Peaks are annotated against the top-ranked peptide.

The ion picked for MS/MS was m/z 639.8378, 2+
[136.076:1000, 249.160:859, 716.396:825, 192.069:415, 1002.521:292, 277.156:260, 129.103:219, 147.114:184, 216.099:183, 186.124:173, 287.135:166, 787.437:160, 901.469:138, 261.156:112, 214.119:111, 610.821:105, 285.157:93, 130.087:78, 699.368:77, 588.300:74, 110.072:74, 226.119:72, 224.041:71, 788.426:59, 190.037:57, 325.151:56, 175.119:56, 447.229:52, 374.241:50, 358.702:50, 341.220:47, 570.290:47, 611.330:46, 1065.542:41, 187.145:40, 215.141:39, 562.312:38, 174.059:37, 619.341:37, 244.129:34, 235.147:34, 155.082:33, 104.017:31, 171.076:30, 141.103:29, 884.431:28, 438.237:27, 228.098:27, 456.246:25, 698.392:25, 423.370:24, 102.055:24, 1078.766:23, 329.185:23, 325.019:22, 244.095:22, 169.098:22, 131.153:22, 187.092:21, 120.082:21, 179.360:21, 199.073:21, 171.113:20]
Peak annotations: 147.114 is y1 +K; 261.156 is y2 +N; 374.241 is y3 +L; 562.312 is y5 +ST; 619.341 is y6 +G; 716.396 is y7 +P; 358.702 is y7(2+); 787.437 is y8 +A; 901.469 is y9 +N; 1002.521 is y10 +T; 277.156 is b2 +YL; 129.103 is y1-H2O; 130.087 is y1-NH3; 244.129 is y2-NH3; 698.392 is y7-H2O; 699.368 is y7-NH3; 249.160 is a2; 141.103 is AP-CO internal; 155.082 is PG internal; 169.098 is AP internal; 187.145 is LT-CO internal; 215.141 is LT internal; 216.099 is TN internal; 226.119 is APG internal; 287.135 is TNA internal; 329.185 is LTN internal; 456.246 is PGSTL internal; 570.290 is PGSTLN internal; 136.076 is Y immonium
Sequences that fit: {"YLTNAPGSTLNK": 0.99}
Chemical formula: C56H91N15O19
Calculated mass: 1277.6616 Da
Error: -0.4 ppm
Explained intensity: 72%
Bonds covered: 9 of 11
From protein: Uncharacterized protein FadG (fadG, O34320)
Species: Bacillus subtilis

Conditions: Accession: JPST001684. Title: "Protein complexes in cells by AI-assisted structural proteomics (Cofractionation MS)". Source organism: Bacillus subtilis subsp. subtilis str. 168. Experimental condition: strain: 168. The protease here was trypsin. Instrument: Q Exactive.